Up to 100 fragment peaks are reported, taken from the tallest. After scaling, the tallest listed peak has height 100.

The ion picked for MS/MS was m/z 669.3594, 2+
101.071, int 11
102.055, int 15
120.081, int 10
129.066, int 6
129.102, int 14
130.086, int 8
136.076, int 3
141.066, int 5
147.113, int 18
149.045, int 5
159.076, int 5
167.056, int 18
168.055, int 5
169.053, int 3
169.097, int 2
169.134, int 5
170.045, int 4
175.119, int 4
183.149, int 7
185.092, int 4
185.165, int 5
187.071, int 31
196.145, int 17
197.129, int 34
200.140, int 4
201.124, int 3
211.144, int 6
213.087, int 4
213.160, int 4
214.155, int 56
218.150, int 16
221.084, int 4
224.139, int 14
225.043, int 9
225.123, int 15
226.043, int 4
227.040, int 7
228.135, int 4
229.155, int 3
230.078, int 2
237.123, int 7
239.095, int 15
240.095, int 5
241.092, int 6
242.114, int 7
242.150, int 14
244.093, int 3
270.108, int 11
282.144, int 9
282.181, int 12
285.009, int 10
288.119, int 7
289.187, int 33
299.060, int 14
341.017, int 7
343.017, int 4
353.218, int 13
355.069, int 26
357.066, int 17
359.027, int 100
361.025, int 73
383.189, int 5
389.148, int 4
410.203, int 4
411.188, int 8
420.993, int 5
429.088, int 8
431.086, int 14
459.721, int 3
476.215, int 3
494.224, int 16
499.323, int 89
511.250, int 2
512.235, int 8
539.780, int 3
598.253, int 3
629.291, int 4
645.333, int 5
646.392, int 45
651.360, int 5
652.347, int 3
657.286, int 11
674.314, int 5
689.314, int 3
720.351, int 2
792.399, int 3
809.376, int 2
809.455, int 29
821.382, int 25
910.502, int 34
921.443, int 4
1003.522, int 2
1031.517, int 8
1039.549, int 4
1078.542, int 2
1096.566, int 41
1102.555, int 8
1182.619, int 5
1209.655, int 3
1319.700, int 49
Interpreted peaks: 499.323 [y5+], 214.155 [a2+], 646.392 [y6+], 1096.566 [y10+], 910.502 [y8+], 289.187 [y3+], 187.071 [GE internal], 809.455 [y7+], 821.382 [b7-H2O+], 147.113 [y1+], 218.150 [y2+], 102.055 [immonium E], 225.123 [b2-NH3+], 224.139 [b2-H2O+], 242.150 [b2+], 129.102 [y1-H2O+], 353.218 [PIAA internal], 282.181 [PIA internal], 270.108 [GET-H2O internal], 101.071 [a1+], 120.081 [immonium F], 282.144 [b3-NH3+], 512.235 [b5-NH3+], 411.188 [b4-NH3+], 130.086 [y1-NH3+], 1102.555 [b10-H2O+], 1031.517 [b9-H2O+], 183.149 [PI-CO internal], 288.119 [GET internal], 211.144 [PI internal], 674.314 [b6-H2O+], 159.076 [GE-CO internal], 410.203 [b4-H2O+], 1039.549 [y9+], 200.140 [y2-H2O+], 136.076 [immonium Y], 201.124 [y2-NH3+], 539.780 [y10-H2O++], 1209.655 [y11+], 511.250 [b5-H2O+]
Leading candidate: QLGETYFPIAAK (99%)
Modified residues: none; Formula: C63H96N14O18; Error: +1.2 ppm; Explained intensity: 51%; Cleavages seen: 10 of 11; Protein: Heme-copper oxidase subunit I (coxA1, A0A060HUC8); Organism: Nitrososphaera viennensis; Precursor neutral mass: 1336.704 Da; Specificity: one end was not made by the enzyme

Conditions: The material is from Nitrososphaera viennensis EN76. Sample details: strain: EN76; material: membrane fraction; medium: freshwater medium with ammonium chloride and pyruvate; setting: continuous bioreactor culture; extract: n-dodecyl-beta-D-maltoside solubilised membrane proteins, gel bands. The protease here was trypsin. The measurements were made on Q Exactive HF. Fragment peaks have been charge-reduced to 1+ wherever their charge could be determined.